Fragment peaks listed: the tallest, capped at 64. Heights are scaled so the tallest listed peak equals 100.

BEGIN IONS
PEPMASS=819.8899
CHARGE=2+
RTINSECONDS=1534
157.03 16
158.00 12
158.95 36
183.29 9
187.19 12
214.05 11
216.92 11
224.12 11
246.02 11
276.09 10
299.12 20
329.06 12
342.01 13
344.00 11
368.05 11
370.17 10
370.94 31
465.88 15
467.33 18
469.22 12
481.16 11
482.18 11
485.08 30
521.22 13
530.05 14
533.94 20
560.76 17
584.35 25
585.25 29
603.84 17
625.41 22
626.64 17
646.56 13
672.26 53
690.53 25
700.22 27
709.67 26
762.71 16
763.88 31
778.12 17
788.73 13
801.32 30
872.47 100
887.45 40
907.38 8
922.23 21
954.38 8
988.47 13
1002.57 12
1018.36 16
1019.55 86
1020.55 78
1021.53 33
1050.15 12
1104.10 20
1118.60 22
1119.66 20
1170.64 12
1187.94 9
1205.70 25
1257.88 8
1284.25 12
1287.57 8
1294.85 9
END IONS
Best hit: DSGSSSVFAESPGGKAR (99%)
Mods: none; Molecular formula: C67H107N21O27; Monoisotopic mass: 1637.7645 Da; Matched intensity: 35%; Bond coverage: 10 of 16; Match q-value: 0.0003; Protein's organism: Mus musculus; Residues whose order the peaks leave open: S2-G3, P12-K15, A16-R17
Peaks accounted for: y1-H2O at 157.03; y2 at 246.02; b4-H2O at 329.06; b6 at 521.22; y6 at 585.25; y7 at 672.26; y14++ at 690.53; y16++ at 762.71; y8 at 801.32; y9 at 872.47; y10-NH3 at 1002.57; y10 at 1019.55; y11 at 1118.60; y11 13C at 1119.66; y12 at 1205.70

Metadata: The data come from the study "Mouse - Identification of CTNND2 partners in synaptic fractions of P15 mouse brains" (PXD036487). This sample is of Mus musculus origin. Experimental condition: strain: Swiss; material: brain synaptic membrane fraction; time: postnatal day 15. Proteolysis: trypsin. The fragmentation method was HCD, and the measurements were made on Orbitrap Fusion. Fragment m/z values are accurate only to about 0.5.